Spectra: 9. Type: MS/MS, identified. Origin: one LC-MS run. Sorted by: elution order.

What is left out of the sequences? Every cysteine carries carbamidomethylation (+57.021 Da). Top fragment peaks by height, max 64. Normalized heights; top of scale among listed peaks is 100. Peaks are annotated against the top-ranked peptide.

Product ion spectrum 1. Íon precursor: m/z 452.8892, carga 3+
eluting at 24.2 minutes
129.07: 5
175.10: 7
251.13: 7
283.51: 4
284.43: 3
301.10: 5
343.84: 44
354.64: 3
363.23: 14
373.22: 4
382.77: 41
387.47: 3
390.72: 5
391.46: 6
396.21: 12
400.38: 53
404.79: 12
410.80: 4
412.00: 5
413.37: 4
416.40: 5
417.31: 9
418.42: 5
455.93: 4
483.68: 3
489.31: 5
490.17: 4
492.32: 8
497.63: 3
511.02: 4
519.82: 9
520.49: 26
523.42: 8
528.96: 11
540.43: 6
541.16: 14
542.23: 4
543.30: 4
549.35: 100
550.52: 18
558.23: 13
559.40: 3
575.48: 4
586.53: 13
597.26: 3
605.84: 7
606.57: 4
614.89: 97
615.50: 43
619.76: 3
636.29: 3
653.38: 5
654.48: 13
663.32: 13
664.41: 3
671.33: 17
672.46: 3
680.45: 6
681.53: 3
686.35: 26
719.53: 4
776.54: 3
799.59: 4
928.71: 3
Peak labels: 175.10 = y1 +R, 363.23 = y3 +ST, 492.32 = y4 +E, 549.35 = y5 +G, 686.35 = y6 +H, 343.84 = y6++, 400.38 = y7++ +L, 528.96 = y9++ +QE, 586.53 = y10++ +D, 614.89 = y11++ +G, 301.10 = b3 +KGD, 558.23 = b5 +QE, 671.33 = b6 +L, 404.79 = b7++ +H, 519.82 = y9-H2O++, 653.38 = b6-H2O, 541.16 = b10++ or b5-NH3, 550.52 = y5 isotope, 559.40 = b5 isotope, 672.46 = b6 isotope
Ranking:
1) KGDQELHGESTR (prob. 0.99)
Calculated monoisotopic mass: 1355.6430 Da
Matched intensity: 60%
Source protein: Cell adhesion molecule 3 (CADM3, A0A3Q1M7P7)

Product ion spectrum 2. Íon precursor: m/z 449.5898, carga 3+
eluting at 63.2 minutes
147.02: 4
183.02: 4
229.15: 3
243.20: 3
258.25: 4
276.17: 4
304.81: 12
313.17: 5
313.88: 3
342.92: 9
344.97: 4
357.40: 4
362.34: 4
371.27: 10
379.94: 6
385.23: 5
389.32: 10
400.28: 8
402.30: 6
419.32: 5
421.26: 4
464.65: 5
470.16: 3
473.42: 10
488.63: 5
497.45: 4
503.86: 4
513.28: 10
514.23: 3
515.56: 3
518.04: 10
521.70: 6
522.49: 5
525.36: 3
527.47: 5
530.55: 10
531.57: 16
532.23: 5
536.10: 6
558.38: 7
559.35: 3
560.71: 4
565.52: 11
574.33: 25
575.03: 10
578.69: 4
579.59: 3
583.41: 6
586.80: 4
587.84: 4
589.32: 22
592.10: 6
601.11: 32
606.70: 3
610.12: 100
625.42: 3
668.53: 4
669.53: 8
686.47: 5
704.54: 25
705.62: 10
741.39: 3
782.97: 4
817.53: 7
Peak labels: 276.17 = y2 +EK, 389.32 = y3 +L, 589.32 = y5 +TV, 704.54 = y6 +D, 817.53 = y7 +L, 473.42 = y8++ +K, 574.33 = y10++ +SD, 610.12 = y11++ +A, 402.30 = b4, 530.55 = b5 +K, 601.11 = b11++, 258.25 = y2-H2O, 565.52 = y10-H2O++, 513.28 = b5-NH3, 514.23 = b5-NH3 isotope, 705.62 = y6 isotope
Ranking:
1) KASDKLDTVLEK (prob. 0.99)
Calculated monoisotopic mass: 1345.7453 Da
Matched intensity: 53%
Source protein: Microtubule-associated protein (MAP2, F1MEW3)

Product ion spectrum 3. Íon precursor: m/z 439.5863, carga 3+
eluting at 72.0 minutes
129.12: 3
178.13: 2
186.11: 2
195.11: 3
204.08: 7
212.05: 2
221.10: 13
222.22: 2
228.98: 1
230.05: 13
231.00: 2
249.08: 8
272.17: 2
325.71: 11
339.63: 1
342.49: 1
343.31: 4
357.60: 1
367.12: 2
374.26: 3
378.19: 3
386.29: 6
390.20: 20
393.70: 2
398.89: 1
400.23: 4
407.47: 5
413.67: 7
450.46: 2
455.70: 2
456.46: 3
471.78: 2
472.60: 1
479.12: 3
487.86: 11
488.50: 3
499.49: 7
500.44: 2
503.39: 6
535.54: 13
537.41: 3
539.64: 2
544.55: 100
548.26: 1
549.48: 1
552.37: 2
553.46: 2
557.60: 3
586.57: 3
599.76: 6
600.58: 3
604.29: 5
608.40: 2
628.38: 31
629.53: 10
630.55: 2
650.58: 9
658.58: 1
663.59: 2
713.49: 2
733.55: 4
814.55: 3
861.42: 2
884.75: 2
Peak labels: 204.08 = y2 +GK, 390.20 = y4 +GE, 503.39 = y5 +I, 604.29 = y6 +T, 733.55 = y7 +E, 487.86 = y9++ +LK, 325.71 = y9+++, 544.55 = y10++ +L, 230.05 = b2 +TQ, 343.31 = b3 +L, 814.55 = b7, 557.60 = b10++ +IGE, 129.12 = y1-H2O, 535.54 = y10-H2O++, 212.05 = b2-H2O
Ranking:
1) TQLLKETIGEGK (prob. 0.99)
Calculated monoisotopic mass: 1315.7347 Da
Matched intensity: 53%
Source protein: Myelin-oligodendrocyte glycoprotein (MOG, P55803)

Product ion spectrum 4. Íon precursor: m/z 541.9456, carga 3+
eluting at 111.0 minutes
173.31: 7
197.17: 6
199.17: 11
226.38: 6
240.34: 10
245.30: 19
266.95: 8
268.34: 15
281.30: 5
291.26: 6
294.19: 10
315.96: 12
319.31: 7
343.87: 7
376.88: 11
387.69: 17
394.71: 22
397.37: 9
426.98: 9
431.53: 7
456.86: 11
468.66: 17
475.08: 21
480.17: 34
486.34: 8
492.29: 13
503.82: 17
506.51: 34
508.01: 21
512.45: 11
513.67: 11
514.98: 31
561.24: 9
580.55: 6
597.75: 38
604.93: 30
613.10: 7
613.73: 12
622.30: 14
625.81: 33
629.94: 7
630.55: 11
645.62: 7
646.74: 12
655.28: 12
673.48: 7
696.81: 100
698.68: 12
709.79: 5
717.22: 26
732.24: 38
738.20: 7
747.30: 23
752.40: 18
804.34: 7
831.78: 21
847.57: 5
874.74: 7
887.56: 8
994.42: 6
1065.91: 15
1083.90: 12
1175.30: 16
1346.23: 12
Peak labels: 732.24 = y6, 831.78 = y7 +V, 1065.91 = y9 +AY, 597.75 = y10++ +Q, 696.81 = y12++ +VV, 747.30 = y13++ +T, 431.53 = b4, 630.55 = b6 +QA, 397.37 = b7++ +Y, 738.20 = y13-H2O++, 874.74 = b8-H2O, 580.55 = b11-H2O++
Ranking:
1) MTVVQAYVGDIHYK (prob. 0.99)
Calculated monoisotopic mass: 1622.8127 Da
Matched intensity: 29%
Source protein: Calcium-transporting ATPase (ATP2B2, A0AAA9TEJ1)

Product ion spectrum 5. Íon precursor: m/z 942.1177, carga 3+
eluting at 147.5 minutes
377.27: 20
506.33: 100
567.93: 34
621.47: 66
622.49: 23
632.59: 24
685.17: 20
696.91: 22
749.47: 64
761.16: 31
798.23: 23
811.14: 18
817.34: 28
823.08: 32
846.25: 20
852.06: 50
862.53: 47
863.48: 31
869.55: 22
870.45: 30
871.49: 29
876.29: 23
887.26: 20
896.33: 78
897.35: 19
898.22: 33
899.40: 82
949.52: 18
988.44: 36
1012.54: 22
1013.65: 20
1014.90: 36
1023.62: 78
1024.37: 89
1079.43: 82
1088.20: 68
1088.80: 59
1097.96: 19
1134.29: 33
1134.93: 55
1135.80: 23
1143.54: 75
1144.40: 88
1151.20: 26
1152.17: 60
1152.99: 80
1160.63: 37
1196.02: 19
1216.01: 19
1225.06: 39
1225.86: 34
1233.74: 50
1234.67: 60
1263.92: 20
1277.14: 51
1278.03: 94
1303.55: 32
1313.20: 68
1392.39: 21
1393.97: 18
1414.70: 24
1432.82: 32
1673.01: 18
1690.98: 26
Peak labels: 377.27 = y3 +MAR, 506.33 = y4 +E, 749.47 = y6 +KD, 862.53 = y7 +L, 949.52 = y8 +S, 567.93 = y10++ +GQ, 632.59 = y11++ +E, 696.91 = y12++ +E, 896.33 = y15++ +RLE, 988.44 = y17++ +LA, 1023.62 = y18++ +A, 1088.20 = y19++ +E, 1152.17 = y20++ +Q, 1233.74 = y21++ +Y, 823.08 = y21+++, 1277.14 = y22++ +S, 852.06 = y22+++, 899.40 = y24+++ +AA, 1432.82 = b13, 1690.98 = b15 +EE, 846.25 = b15++, 887.26 = y15-H2O++, 1414.70 = b13-H2O, 1151.20 = b21-H2O++, 621.47 = y5 or y16+++, 1216.01 = b22-H2O++ or b22-NH3++, 863.48 = y7 isotope
Ranking:
1) EAASYQEALARLEEEGQSLKDEMAR (prob. 0.99)
Calculated monoisotopic mass: 2823.3345 Da
Matched intensity: 45%
Source protein: Glial fibrillary acidic protein (GFAP, Q28115)

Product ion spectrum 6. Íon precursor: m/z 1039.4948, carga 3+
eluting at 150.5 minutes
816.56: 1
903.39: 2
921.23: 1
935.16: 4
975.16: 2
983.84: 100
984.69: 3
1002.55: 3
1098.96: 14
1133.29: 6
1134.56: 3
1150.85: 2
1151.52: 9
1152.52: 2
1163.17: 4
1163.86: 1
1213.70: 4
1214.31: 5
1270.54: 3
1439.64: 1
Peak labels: 935.16 = y16++, 1098.96 = y19++ +MVP, 1163.17 = y20++ +E, 1213.70 = y21++ +T, 1270.54 = y22++ +L, 1151.52 = b10, 903.39 = b8-H2O, 983.84 = b18++ or y17++, 1152.52 = b10 isotope
Ranking:
1) VMSEMLTEMVPGQEDSSDLELLQELHR (prob. 0.90)
Calculated monoisotopic mass: 3115.4512 Da
Matched intensity: 83%
Source protein: Target of myb1 like 2 membrane trafficking protein (TOM1L2, A0A3Q1N3D0)

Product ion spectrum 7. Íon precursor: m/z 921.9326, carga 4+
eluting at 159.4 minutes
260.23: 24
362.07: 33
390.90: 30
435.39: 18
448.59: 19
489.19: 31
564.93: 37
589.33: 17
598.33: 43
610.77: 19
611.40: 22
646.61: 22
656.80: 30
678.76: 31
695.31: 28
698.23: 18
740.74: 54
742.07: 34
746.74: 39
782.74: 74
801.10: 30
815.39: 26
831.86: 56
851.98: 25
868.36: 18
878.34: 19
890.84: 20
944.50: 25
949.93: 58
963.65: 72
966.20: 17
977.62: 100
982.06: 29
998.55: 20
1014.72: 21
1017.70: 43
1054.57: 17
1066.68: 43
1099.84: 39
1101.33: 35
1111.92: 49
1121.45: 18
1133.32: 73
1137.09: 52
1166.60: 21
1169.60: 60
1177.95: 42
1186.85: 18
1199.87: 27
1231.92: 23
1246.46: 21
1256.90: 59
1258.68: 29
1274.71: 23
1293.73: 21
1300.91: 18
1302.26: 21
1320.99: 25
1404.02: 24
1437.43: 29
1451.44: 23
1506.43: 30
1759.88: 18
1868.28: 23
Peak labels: 656.80 = y11++, 963.65 = y17++, 1101.33 = y19++ +FQ, 1258.68 = y21++ +WE, 982.06 = y25+++, 1169.60 = b12, 1759.88 = b16, 1186.85 = b22++, 1300.91 = b24++ +ID, 1177.95 = b22-H2O++, 878.34 = y15++ or y7-H2O
Ranking:
1) IGGTNAEVMPAQWEFQIGPCEGIDMGDHLWVAR (prob. 0.90)
Calculated monoisotopic mass: 3683.6959 Da
Matched intensity: 18%
Source protein: Glutamine synthetase (GLUL, P15103)

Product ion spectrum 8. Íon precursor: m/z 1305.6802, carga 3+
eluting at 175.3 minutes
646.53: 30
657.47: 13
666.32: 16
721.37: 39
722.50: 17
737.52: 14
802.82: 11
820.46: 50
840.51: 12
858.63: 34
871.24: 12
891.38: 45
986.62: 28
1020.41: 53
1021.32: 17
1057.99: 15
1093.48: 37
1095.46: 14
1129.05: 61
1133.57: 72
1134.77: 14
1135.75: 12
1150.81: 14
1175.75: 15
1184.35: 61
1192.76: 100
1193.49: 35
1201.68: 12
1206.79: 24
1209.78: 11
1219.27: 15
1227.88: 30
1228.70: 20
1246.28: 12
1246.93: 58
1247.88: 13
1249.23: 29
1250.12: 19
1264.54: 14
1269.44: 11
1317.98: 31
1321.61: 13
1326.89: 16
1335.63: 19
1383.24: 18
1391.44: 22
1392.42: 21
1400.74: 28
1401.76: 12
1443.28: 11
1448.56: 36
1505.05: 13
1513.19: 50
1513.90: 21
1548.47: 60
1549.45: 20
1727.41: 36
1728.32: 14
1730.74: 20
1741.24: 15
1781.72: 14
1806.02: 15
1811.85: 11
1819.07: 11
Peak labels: 646.53 = y6, 858.63 = y8 +PD, 986.62 = y9 +K, 1227.88 = y12 +AVA, 1326.89 = y13 +V, 1741.24 = y17, 871.24 = y17++, 1811.85 = y18 +A, 1093.48 = y22++, 1129.05 = y23++ +A, 1192.76 = y24++ +Q, 1249.23 = y25++ +L, 1448.56 = y29++, 1513.19 = y30++ +E, 1548.47 = y31++ +A, 1727.41 = y34++ +EEV, 721.37 = b6, 820.46 = b7 +V, 891.38 = b8 +A, 1020.41 = b9 +E, 1133.57 = b10 +L, 1246.93 = b11 +L, 840.51 = y8-H2O, 1209.78 = y12-H2O, 1400.74 = b13-H2O, 1513.90 = b14-H2O, 1335.63 = y27++ or b26-H2O++, 722.50 = b6 isotope, 1021.32 = b9 isotope, 1228.70 = y12 isotope, 1247.88 = b11 isotope
Ranking:
1) [Gln->pyro-Glu]-QVHDEEVAELLATLQASSQAAAEVDVAVAKPDLSSALR (prob. 0.99)
Calculated monoisotopic mass: 3913.9909 Da
Matched intensity: 65%
Source protein: Alpha-internexin (INA, Q08DH7)

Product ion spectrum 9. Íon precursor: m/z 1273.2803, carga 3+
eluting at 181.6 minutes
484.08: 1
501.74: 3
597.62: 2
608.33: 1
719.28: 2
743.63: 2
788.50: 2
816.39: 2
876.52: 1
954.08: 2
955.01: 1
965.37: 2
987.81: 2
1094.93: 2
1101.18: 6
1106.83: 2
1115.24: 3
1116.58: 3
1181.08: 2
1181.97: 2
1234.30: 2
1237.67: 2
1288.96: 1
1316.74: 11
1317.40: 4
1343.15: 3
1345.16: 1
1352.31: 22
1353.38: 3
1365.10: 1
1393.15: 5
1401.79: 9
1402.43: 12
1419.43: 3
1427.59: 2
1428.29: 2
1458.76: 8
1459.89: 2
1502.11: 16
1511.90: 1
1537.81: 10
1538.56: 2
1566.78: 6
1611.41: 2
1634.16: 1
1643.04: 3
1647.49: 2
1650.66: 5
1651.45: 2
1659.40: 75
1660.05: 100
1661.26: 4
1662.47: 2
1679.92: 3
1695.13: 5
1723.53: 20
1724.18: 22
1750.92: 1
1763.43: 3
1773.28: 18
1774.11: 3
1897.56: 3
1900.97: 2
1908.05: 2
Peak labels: 1566.78 = y14, 1679.92 = y15 +L, 954.08 = y18++ +GVA, 1101.18 = y20++ +FF, 1352.31 = y25++, 1401.79 = y26++ +V, 1502.11 = y28++ +SL, 1659.40 = y31++ +PFA, 1106.83 = y31+++, 1695.13 = y32++ +A, 1723.53 = y33++ +G, 1773.28 = y34++ +V, 816.39 = b8, 1343.15 = y25-H2O++, 1316.74 = y24++ or a14
Ranking:
1) CLVGAPFASLVATGLCFFGVALFCGCGHEALTGTEK (prob. 0.90)
Calculated monoisotopic mass: 3816.8136 Da
Matched intensity: 44%
Source protein: Myelin proteolipid protein (PLP1, P04116)

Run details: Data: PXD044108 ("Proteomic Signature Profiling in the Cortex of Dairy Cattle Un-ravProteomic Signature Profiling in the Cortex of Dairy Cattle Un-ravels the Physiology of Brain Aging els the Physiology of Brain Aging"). Sample source (organism): Bos taurus. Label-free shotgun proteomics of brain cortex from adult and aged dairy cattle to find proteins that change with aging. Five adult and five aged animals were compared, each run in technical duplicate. Proteins were digested with trypsin. Mass spectrometer: LTQ Orbitrap. Fragmentation method: CID. The fragment scans are low resolution (about ±0.5 m/z).